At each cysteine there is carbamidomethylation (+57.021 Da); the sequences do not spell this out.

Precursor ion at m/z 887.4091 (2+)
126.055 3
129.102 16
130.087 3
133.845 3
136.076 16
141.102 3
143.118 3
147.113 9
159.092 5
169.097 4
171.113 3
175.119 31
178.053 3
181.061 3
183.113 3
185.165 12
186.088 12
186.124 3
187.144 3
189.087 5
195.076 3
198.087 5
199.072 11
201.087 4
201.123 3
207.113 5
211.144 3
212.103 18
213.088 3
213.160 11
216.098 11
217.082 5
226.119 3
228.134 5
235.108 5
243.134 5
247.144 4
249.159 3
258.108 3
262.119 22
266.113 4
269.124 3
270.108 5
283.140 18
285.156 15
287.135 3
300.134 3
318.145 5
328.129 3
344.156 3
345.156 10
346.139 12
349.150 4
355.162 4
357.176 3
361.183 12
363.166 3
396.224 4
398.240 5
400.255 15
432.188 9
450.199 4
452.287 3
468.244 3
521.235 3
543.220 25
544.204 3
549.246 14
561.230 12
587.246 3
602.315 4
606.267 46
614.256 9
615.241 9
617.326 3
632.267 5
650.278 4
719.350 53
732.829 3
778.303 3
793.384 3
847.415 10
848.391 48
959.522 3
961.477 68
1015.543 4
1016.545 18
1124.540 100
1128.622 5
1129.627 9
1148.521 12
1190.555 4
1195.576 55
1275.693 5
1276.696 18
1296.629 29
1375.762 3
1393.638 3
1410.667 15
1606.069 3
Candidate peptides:
  ESFNTAYLELGGMGER (confidence 99%)
PTMs: none
Molecular formula: C76H116N20O27S
Matched intensity: 62%
Backbone bonds with an ion: 12 of 15
Stretches of unproven order: E1-S2, G12-M13, G14-E15
Interpreted peaks: 136.08 (imm Y), 143.12 (internal LG-CO), 171.11 (internal LG), 175.12 (y1), 189.09 (a2), 198.09 (internal NT-H2O), 199.07 (b2-H2O), 207.11 (internal SF-CO), 216.10 (internal NT), 217.08 (b2), 228.13 (internal LGG), 235.11 (internal SF), 243.13 (internal LE), 262.12 (internal FN), 287.14 (y2-NH3), 344.16 (y3-NH3), 345.16 (internal FNT-H2O), 346.14 (b3-H2O), 349.15 (internal SFN), 357.18 (internal ELGG), 361.18 (y3), 363.17 (internal FNT), 450.20 (internal SFNT), 549.25 (y5), 561.23 (b5-H2O), 606.27 (y6), 632.27 (b6-H2O), 650.28 (b6), 719.35 (y7), 848.39 (y8), 961.48 (y9), 1124.54 (y10), 1195.58 (y11), 1296.63 (y12), 1393.64 (y13-NH3), 1410.67 (y13)

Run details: Proteins were cut into peptides with trypsin. Acquisition instrument: Q Exactive.